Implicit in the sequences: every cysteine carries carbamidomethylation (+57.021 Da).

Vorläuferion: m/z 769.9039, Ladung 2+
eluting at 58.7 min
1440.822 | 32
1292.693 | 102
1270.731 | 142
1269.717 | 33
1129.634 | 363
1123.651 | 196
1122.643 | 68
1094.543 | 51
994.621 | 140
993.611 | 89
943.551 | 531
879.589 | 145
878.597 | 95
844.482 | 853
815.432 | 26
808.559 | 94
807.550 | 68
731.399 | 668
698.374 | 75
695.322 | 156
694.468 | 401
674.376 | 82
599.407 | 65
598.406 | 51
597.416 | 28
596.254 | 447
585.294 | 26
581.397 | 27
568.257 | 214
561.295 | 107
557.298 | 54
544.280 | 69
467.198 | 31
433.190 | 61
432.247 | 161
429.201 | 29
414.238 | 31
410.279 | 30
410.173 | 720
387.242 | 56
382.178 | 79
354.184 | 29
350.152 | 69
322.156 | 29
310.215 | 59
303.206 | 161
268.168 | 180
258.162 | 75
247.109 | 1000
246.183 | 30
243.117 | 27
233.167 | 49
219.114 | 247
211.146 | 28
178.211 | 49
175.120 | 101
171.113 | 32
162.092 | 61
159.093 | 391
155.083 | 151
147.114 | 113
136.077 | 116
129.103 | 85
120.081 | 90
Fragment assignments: y_1-H2O at 129.103 | immonium Y at 136.077 | y_1 at 147.114 | immonium W at 159.093 | a_1 at 162.092 | int. IG at 171.113 | a_2 at 219.114 | y_2 at 246.183 | b_2 at 247.109 | y_3 at 303.206 | int. YW-CO at 322.156 | int. YW at 350.152 | a_3 at 382.178 | b_3 at 410.173 | y_4-H2O at 414.238 | int. GLEE at 429.201 | y_4 at 432.247 | y_5 at 561.295 | a_4 at 568.257 | b_4 at 596.254 | y_6 at 674.376 | b_5 at 695.322 | y_7 at 731.399 | y_8 at 844.482 | y_9 at 943.551 | y_10 at 1129.634 | y_11 at 1292.693
Leading candidate: (+26)-YGYWVIGLEEGVK [good]
PTMs: an acetaldehyde adduct on the N-terminus; Calculated monoisotopic mass: 1537.7817 Da; Mass error: +7.5 ppm; Share of listed intensity explained: 70%; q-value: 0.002; Observed mass: 1537.793 Da; Order taken from the database: Y1-G2

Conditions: Conditions of this sample: run type: standard; material: synthetic tryptic peptide pool. These are HCD spectra acquired on Orbitrap Fusion ETD. Origin: chemical peptide synthesis.